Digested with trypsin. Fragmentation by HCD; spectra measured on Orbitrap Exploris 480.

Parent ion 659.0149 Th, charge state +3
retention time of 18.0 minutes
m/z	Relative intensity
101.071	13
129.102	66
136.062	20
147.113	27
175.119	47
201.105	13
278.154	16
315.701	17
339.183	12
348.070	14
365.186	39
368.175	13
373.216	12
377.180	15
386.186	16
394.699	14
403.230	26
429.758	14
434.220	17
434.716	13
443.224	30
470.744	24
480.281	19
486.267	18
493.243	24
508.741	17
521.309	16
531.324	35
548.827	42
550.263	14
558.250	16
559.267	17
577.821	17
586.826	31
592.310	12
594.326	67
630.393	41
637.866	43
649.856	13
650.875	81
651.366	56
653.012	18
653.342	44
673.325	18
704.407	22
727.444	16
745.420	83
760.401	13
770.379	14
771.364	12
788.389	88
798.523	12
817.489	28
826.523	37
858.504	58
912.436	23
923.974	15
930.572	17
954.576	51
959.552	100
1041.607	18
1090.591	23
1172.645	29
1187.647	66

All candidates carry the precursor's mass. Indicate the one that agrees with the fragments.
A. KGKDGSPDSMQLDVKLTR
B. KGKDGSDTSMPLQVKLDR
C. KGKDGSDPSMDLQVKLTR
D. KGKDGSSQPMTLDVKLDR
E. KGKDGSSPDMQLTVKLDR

D (KGKDGSSQPMTLDVKLDR).

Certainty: 0.99
Peak labels:
- y8+, 959.552
- b8+, 788.389
- y6+, 745.420
- y10++, 594.326
- y10+, 1187.647
- y7+, 858.504
- y1+, 175.119
- precursor-NH3+++, 653.342
- y5+, 630.393
- y4+, 531.324
- b9++, 443.224
- y3+, 403.230
- y9+, 1090.591
- y8++, 480.281
- precursor-H2O+++, 653.012
- b5+, 486.267
- b13++, 673.325
- b11++, 559.267
- b9-H2O++, 434.220
- y5++, 315.701
- b10++, 508.741
- b8-NH3++, 386.186
- y17++, 923.974
- b8++, 394.699
- b8-H2O+, 770.379
- b11-H2O++, 550.263
- y7++, 429.758
- b9-NH3++, 434.716
- imm Q, 101.071
- y6++, 373.216
- b8-NH3+, 771.364
Likely co-fragmented peptide: TLRDKLVQSMK (2+), giving y1+ 147.113, y2+ 278.154, y3+ 365.186, y4+ 493.243, y5+ 592.310, b6+ 727.444, b8+ 954.576, b9+ 1041.607, b10+ 1172.645